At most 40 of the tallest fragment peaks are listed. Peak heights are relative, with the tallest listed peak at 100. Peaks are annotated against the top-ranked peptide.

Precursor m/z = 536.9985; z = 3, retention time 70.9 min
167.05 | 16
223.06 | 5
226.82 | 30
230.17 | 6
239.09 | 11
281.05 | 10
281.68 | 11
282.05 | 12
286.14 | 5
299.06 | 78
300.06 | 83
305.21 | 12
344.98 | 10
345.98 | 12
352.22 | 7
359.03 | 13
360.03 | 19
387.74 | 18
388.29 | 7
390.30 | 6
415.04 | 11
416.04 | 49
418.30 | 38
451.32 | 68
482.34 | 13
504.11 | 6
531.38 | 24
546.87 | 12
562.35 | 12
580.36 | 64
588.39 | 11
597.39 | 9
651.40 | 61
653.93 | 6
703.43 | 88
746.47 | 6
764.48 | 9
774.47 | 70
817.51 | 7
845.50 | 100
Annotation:
m/z 451.32: y1+ +K[TMTpro]
m/z 580.36: y2+ +E
m/z 651.40: y3+ +A
m/z 764.48: y4+ +L
m/z 418.30: b1+ +[TMTpro]-L
m/z 531.38: b2+ +I
m/z 703.43: b4+ +GD
m/z 774.47: b5+ +A
m/z 845.50: b6+ +A
m/z 562.35: y2-H2O+
m/z 281.68: y2-H2O++
m/z 746.47: y4-H2O+
m/z 817.51: y5-H2O+
m/z 390.30: a1+
m/z 286.14: internal IGD
m/z 305.21: cleaved tag
Assignment: [TMTpro]-LIGDAALAEK[TMTpro]
Est. probability: 99%
Calculated monoisotopic mass: 1607.9744 Da
Matched intensity: 56%
Bond coverage: 8 of 9

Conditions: Sampled organism(s): Bdellovibrio bacteriovorus HD100. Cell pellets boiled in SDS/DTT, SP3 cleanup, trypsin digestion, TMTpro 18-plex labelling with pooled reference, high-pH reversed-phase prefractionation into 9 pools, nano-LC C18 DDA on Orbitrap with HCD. Proteolytic enzyme: trypsin. Instrument: Orbitrap Fusion Lumos.